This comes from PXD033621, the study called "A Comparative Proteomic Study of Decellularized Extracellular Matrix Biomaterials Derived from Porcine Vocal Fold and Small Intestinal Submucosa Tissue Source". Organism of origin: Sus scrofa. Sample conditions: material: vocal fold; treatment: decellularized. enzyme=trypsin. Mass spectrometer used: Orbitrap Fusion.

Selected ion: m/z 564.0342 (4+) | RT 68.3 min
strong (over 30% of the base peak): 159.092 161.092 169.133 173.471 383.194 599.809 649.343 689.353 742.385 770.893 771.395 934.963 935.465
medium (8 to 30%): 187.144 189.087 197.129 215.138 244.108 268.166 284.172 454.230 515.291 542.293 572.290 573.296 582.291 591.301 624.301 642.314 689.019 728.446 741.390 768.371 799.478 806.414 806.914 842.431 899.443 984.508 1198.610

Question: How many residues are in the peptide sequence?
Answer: The peptide has 21 residues.

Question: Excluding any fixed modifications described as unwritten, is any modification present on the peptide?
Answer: The answer is no.

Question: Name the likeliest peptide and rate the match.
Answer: TSPVADAAGWVDVDKDTLQHK
Posterior probability: 0.99

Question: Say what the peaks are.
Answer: y2 284.172, y6 741.390, y8 984.508, y9²⁺ 542.293, y10 1198.610, y10²⁺ 599.809, y11²⁺ 649.343, y12²⁺ 742.385, y13²⁺ 770.893, y14²⁺ 806.414, y16²⁺ 899.443, y17²⁺ 934.963, y19³⁺ 689.019, b2 189.087, b7 642.314, y10-NH3²⁺ 591.301, b7-H2O 624.301, a2 161.092, int. PV-CO 169.133, int. TL-CO 187.144, int. PV 197.129, int. TL 215.138, int. GW 244.108, int. PVA 268.166, int. PVAD 383.194, int. PVADA 454.230, immonium W 159.092, y13²⁺ M+1 771.395, y14²⁺ M+1 806.914, y17²⁺ M+1 935.465

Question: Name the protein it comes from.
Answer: Sulfide:quinone oxidoreductase, mitochondrial (SQOR, F1SN58), residues 306 to 326; it is shared, with other genes numbering 12.

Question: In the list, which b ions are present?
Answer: b2 and b7.

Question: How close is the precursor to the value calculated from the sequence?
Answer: +0.2 ppm, based on a calculated m/z of 564.0341.